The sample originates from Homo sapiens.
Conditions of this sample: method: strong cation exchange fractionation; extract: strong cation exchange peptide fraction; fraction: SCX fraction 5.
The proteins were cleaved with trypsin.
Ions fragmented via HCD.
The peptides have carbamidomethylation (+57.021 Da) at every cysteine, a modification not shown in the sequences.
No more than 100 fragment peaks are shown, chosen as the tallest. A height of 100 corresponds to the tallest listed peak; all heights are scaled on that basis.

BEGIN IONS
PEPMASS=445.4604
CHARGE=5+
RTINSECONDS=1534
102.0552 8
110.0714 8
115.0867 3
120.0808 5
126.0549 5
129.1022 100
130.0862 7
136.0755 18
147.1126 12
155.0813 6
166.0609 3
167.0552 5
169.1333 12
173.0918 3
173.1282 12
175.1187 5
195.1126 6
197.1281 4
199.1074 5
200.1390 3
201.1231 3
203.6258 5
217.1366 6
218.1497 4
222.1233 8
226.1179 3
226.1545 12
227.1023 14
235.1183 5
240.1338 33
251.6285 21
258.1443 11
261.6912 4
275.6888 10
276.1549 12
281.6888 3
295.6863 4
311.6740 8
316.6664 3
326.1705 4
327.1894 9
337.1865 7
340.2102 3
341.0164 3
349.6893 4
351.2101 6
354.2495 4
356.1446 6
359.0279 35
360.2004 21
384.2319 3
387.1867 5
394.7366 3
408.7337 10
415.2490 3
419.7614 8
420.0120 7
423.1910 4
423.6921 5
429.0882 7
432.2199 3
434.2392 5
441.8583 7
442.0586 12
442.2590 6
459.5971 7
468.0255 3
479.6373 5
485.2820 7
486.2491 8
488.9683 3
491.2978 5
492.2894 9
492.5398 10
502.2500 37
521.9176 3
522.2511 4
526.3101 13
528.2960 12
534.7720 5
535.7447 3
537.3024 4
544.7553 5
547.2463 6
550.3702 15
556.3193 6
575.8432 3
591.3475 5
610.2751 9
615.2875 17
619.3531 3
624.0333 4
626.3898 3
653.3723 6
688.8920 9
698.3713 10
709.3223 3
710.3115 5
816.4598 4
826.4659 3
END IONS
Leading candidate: EKPPPAKVPEVPKKPVPEEK (0.99)
Mods: none | Molecular formula: C103H171N25O29 | Calculated monoisotopic mass: 2222.2675 Da | Bonds covered: 10 of 19 | Measured neutral mass: 2222.266 Da
Peak labels: a1 = 102.06; y1-H2O = 129.10; y1-NH3 = 130.09; y1 = 147.11; b2-H2O = 240.13; y4²⁺ = 251.63; b2 = 258.14; y2 = 276.15; int. VPE = 326.17; b3-H2O = 337.19; y6²⁺ = 349.69; y9³⁺ = 351.21; int. PKK = 354.25; int. PEE = 356.14; y10³⁺ = 384.23; y3-H2O = 387.19; b8-H2O²⁺ = 415.25; b4-H2O = 434.24; precursor-H2O⁵⁺ = 441.86; precursor-NH3⁵⁺ = 442.06; precursor-NH3⁵⁺+i = 442.26; y12³⁺ = 459.60; int. PPPAK = 491.30; y4 = 502.25; y9²⁺ = 526.31; b10-H2O²⁺ = 528.30; b10²⁺ = 537.30; int. PKKPV = 550.37; y10²⁺ = 575.84; y16³⁺ = 591.35; y12²⁺ = 688.89; y6 = 698.37; y7 = 826.47